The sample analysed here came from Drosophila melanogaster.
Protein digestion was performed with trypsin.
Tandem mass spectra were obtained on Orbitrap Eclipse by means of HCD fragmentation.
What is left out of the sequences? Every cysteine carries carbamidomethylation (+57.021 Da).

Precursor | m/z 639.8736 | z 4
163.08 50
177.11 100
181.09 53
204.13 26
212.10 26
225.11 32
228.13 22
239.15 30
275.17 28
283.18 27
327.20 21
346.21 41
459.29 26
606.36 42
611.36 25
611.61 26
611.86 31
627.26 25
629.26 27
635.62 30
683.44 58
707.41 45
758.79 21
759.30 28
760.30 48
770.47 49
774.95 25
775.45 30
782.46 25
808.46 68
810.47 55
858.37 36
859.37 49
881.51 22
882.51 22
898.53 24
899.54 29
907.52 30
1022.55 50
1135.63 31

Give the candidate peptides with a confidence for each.
NPAGKVELKALATKLDVTTFIAAGK
Chance of being right: 99%

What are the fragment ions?
204.13 -> y2+ +GK; 275.17 -> y3+ +A; 346.21 -> y4+ +A; 459.29 -> y5+ +I; 606.36 -> y6+ +F; 707.41 -> y7+ +T; 808.46 -> y8+ +T; 907.52 -> y9+ +V; 1022.55 -> y10+ +D; 1135.63 -> y11+ +L; 774.95 -> y15++; 810.47 -> y16++ +A; 758.79 -> y22+++; 782.46 -> y23+++ +A; 611.36 -> y24++++ +P; 212.10 -> b2+ +NP; 635.62 -> p-NH3++++; 611.61 -> y24++++ isotope; 611.86 -> y24++++ 2nd isotope; 775.45 -> y15++ isotope